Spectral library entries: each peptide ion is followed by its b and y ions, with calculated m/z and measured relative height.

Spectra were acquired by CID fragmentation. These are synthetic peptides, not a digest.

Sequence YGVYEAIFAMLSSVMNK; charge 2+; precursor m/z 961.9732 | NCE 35
(320.16,38) [b3],
(392.20,187) [y3],
(455.23,23) [y8++],
(483.22,27) [b4],
(491.26,139) [y4],
(564.28,5) [y10++],
(578.30,473) [y5],
(612.27,82) [b5],
(620.83,12) [y11++],
(656.34,17) [y12++],
(665.33,643) [y6],
(683.30,147) [b6],
(778.41,448) [y7],
(796.39,292) [b7],
(802.40,30) [y14++],
(880.44,18) [y16++],
(909.45,565) [y8],
(943.46,288) [b8],
(980.49,510) [y9],
(1014.49,251) [b9],
(1127.56,1000) [y10],
(1145.53,315) [b10],
(1240.64,336) [y11],
(1258.62,403) [b11],
(1311.68,284) [y12],
(1345.65,278) [b12],
(1432.68,16) [b13],
(1440.72,141) [y13],
(1531.75,18) [b14],
(1603.79,83) [y14],
(1662.79,64) [b15],
(1702.85,2) [y15],
(1759.88,18) [y16],
(1776.83,48) [b16]

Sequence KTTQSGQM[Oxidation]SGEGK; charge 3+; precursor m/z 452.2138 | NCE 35
(147.11,143) [y1],
(166.10,41) [b3++],
(167.09,55) [y3++],
(204.13,455) [y2],
(230.13,432) [b4++],
(230.15,432) [b2],
(302.16,348) [b6++],
(312.64,460) [y6++],
(331.20,339) [b3],
(333.18,124) [y3],
(366.19,798) [b7++],
(376.67,289) [y7++],
(390.20,757) [y4],
(405.18,582) [y8++],
(459.26,165) [b4],
(477.23,940) [y5],
(483.22,215) [b9++],
(546.29,272) [b5],
(563.25,318) [y11++],
(576.25,316) [b11++],
(603.31,164) [b6],
(604.76,335) [b12++],
(624.27,1000) [y6],
(731.37,403) [b7],
(752.32,182) [y7],
(809.35,37) [y8]

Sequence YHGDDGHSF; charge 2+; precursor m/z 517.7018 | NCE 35
(166.09,76) [y1],
(253.12,172) [y2],
(301.13,887) [b2],
(323.12,3) [b6++],
(358.15,58) [b3],
(390.18,31) [y3],
(391.65,272) [b7++],
(435.16,645) [b8++],
(436.17,484) [y8++],
(447.20,139) [y4],
(473.18,80) [b4],
(562.23,110) [y5],
(588.20,161) [b5],
(645.23,40) [b6],
(677.25,54) [y6],
(734.27,1000) [y7],
(782.29,265) [b7],
(869.32,8) [b8],
(871.33,2) [y8]

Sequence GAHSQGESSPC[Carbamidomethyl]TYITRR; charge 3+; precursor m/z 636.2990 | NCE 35
(241.11,4) [b5++],
(266.12,86) [b3],
(269.62,2) [b6++],
(273.18,6) [y4++],
(331.22,7) [y2],
(334.14,7) [b7++],
(353.16,49) [b4],
(405.24,13) [y6++],
(421.18,7) [b9++],
(432.27,62) [y3],
(481.22,64) [b5],
(485.25,19) [y7++],
(533.78,51) [y8++],
(538.24,47) [b6],
(545.35,29) [y4],
(549.72,21) [b11++],
(577.29,30) [y9++],
(600.24,55) [b12++],
(620.81,238) [y10++],
(667.28,37) [b7],
(681.77,7) [b13++],
(685.33,43) [y11++],
(708.42,10) [y5],
(713.84,389) [y12++],
(738.31,6) [b14++],
(754.31,32) [b8],
(777.87,379) [y13++],
(821.39,1000) [y14++],
(841.34,21) [b9],
(866.89,41) [b16++],
(889.92,39) [y15++],
(925.43,14) [y16++],
(938.40,5) [b10],
(969.49,6) [y7],
(1066.55,5) [y8],
(1098.43,9) [b11],
(1153.58,2) [y9],
(1199.47,3) [b12],
(1362.54,3) [b13]

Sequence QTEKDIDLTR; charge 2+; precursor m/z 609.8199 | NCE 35
(175.12,47) [y1],
(230.11,59) [b2],
(276.17,71) [y2],
(309.18,6) [y5++],
(358.18,7) [b6++],
(359.16,39) [b3],
(366.70,10) [y6++],
(389.25,1000) [y3],
(415.70,15) [b7++],
(430.75,228) [y7++],
(472.24,24) [b8++],
(487.25,62) [b4],
(495.27,78) [y8++],
(504.28,276) [y4],
(545.79,132) [y9++],
(617.36,414) [y5],
(715.36,42) [b6],
(732.39,471) [y6],
(830.39,248) [b7],
(860.48,226) [y7],
(943.47,17) [b8],
(989.53,175) [y8],
(1044.52,41) [b9],
(1090.57,5) [y9]

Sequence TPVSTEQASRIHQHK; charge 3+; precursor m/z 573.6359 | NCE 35
(199.11,63) [b2],
(275.15,9) [y4++],
(284.17,14) [y2],
(298.18,109) [b3],
(385.21,43) [b4],
(412.23,23) [y3],
(453.26,28) [y7++],
(486.26,24) [b5],
(529.27,62) [b10++],
(549.29,55) [y4],
(552.80,149) [y9++],
(585.81,7) [b11++],
(615.30,19) [b6],
(617.33,76) [y10++],
(654.34,20) [b12++],
(662.37,21) [y5],
(667.85,186) [y11++],
(711.37,1000) [y12++],
(718.37,50) [b13++],
(743.36,21) [b7],
(760.90,757) [y13++],
(786.90,144) [b14++],
(809.43,127) [y14++],
(814.39,48) [b8],
(818.47,10) [y6],
(901.43,4) [b9],
(905.51,4) [y7],
(976.54,2) [y8],
(1057.53,3) [b10],
(1170.61,3) [b11],
(1307.67,4) [b12]

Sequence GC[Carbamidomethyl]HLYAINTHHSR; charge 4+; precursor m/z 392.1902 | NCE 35
(175.12,24) [y1],
(178.06,7) [b3++],
(200.11,25) [y3++],
(213.11,16) [y5+++],
(218.06,23) [b2],
(251.12,24) [y6+++],
(262.15,35) [y2],
(268.64,62) [y4++],
(288.82,67) [y7+++],
(312.50,121) [y8+++],
(316.14,193) [b5++],
(319.16,83) [y5++],
(351.66,137) [b6++],
(355.12,29) [b3],
(376.18,562) [y6++],
(399.21,34) [y3],
(404.55,20) [y10+++],
(408.20,17) [b7++],
(432.73,473) [y7++],
(450.23,173) [y11+++],
(464.55,4) [b12+++],
(465.22,25) [b8++],
(468.20,1000) [b4],
(468.24,1000) [y8++],
(503.58,140) [y12+++],
(515.74,4) [b9++],
(536.27,37) [y4],
(549.78,85) [y9++],
(584.27,8) [b10++],
(606.32,11) [y10++],
(631.27,39) [b5],
(637.32,15) [y5],
(696.32,3) [b12++],
(702.30,81) [b6],
(751.36,5) [y6],
(815.39,3) [b7]

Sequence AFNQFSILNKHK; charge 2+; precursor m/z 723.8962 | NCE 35
(219.11,28) [b2],
(284.17,345) [y2],
(333.16,77) [b3],
(412.27,104) [y3],
(420.26,31) [y7++],
(461.21,224) [b4],
(526.31,372) [y4],
(557.82,125) [y9++],
(582.31,65) [b10++],
(608.28,731) [b5],
(614.84,698) [y10++],
(639.39,490) [y5],
(650.84,596) [b11++],
(688.38,573) [y11++],
(695.31,538) [b6],
(752.48,302) [y6],
(808.40,98) [b7],
(839.51,1000) [y7],
(921.48,125) [b8],
(986.58,740) [y8],
(1035.53,186) [b9],
(1114.64,105) [y9],
(1163.62,227) [b10],
(1228.68,139) [y10],
(1300.68,190) [b11],
(1375.75,8) [y11]

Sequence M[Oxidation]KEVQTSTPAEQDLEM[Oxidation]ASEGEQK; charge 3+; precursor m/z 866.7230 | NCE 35
(275.17,24) [y2],
(276.14,8) [b2],
(339.16,13) [y6++],
(367.18,14) [b6++],
(404.21,39) [y3],
(405.18,26) [b3],
(448.19,16) [y8++],
(461.22,227) [b8++],
(461.24,227) [y4],
(504.25,68) [b4],
(509.75,19) [b9++],
(512.72,8) [y9++],
(545.27,25) [b10++],
(569.26,46) [y10++],
(590.28,143) [y5],
(609.79,23) [b11++],
(626.77,24) [y11++],
(632.31,88) [b5],
(677.31,272) [y6],
(690.80,86) [y12++],
(731.33,206) [b13++],
(733.35,82) [b6],
(748.35,219) [y7],
(755.32,53) [y13++],
(787.87,124) [b14++],
(820.39,120) [b7],
(839.37,1000) [y15++],
(852.39,125) [b15++],
(889.89,118) [y16++],
(895.38,188) [y8],
(921.43,381) [b8],
(925.91,70) [b16++],
(933.41,78) [y17++],
(961.43,174) [b17++],
(1004.95,130) [b18++],
(1024.43,246) [y9],
(1047.96,33) [y19++],
(1069.47,246) [b19++],
(1089.52,90) [b10],
(1097.98,146) [b20++],
(1137.51,91) [y10],
(1162.02,9) [y21++],
(1162.50,181) [b21++],
(1218.57,99) [b11],
(1226.53,190) [b22++],
(1252.54,117) [y11],
(1346.63,13) [b12],
(1380.59,32) [y12],
(1461.65,6) [b13],
(1509.64,4) [y13],
(1574.74,8) [b14],
(1580.67,9) [y14],
(1677.73,18) [y15],
(1703.78,3) [b15]

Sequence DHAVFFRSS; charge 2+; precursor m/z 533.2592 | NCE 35
(193.08,11) [y2],
(212.10,4) [b4++],
(253.09,824) [b2],
(322.16,3) [y5++],
(324.13,705) [b3],
(349.18,102) [y3],
(407.22,15) [y7++],
(423.20,466) [b4],
(437.22,209) [b7++],
(475.75,483) [y8++],
(480.74,915) [b8++],
(496.25,277) [y4],
(570.27,141) [b5],
(643.32,941) [y5],
(717.34,83) [b6],
(742.39,722) [y6],
(813.43,1000) [y7],
(873.44,16) [b7],
(950.48,1) [y8],
(960.47,34) [b8]

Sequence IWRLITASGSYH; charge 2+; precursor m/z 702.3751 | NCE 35
(300.17,18) [b2],
(311.14,2) [y6++],
(319.14,75) [y2],
(392.25,8) [b6++],
(406.17,40) [y3],
(418.20,19) [y8++],
(456.27,84) [b3],
(463.19,79) [y4],
(471.28,23) [b8++],
(543.31,25) [b10++],
(550.23,207) [y5],
(552.79,85) [y10++],
(569.36,56) [b4],
(621.26,122) [y6],
(645.83,130) [y11++],
(682.44,294) [b5],
(722.31,209) [y7],
(783.49,108) [b6],
(835.39,55) [y8],
(854.52,217) [b7],
(941.56,114) [b8],
(948.48,100) [y9],
(998.58,79) [b9],
(1085.61,250) [b10],
(1104.58,36) [y10],
(1248.67,1000) [b11]

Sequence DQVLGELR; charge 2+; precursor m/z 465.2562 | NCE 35
(175.12,22) [y1],
(244.09,681) [b2],
(288.20,156) [y2],
(294.18,2) [y5++],
(343.16,634) [b3],
(407.74,12) [y7++],
(417.25,53) [y3],
(456.25,619) [b4],
(474.27,790) [y4],
(513.27,28) [b5],
(587.35,1000) [y5],
(642.31,47) [b6],
(686.42,757) [y6],
(755.39,22) [b7]

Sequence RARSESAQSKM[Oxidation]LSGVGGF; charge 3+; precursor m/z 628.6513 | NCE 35
(192.63,27) [b3++],
(223.11,87) [y2],
(228.15,7) [b2],
(236.14,14) [b4++],
(280.13,178) [y3],
(300.66,214) [b5++],
(344.18,59) [b6++],
(379.20,139) [y4],
(379.70,139) [b7++],
(384.25,13) [b3],
(436.22,136) [y5],
(443.73,508) [b8++],
(456.24,30) [y9++],
(471.28,111) [b4],
(487.24,382) [b9++],
(523.25,262) [y6],
(551.29,881) [b10++],
(599.30,40) [y12++],
(600.32,86) [b5],
(624.81,2) [b11++],
(636.34,78) [y7],
(681.35,815) [b12++],
(724.87,320) [b13++],
(750.85,42) [y15++],
(753.38,538) [b14++],
(783.37,113) [y8],
(802.91,1000) [b15++],
(828.90,65) [y16++],
(831.42,448) [b16++],
(859.93,672) [b17++],
(864.42,32) [y17++],
(886.45,7) [b8],
(911.47,26) [y9],
(973.48,13) [b9],
(998.50,47) [y10],
(1101.58,13) [b10],
(1126.56,2) [y11],
(1197.59,14) [y12],
(1284.63,25) [y13],
(1413.67,3) [y14],
(1505.75,2) [b14]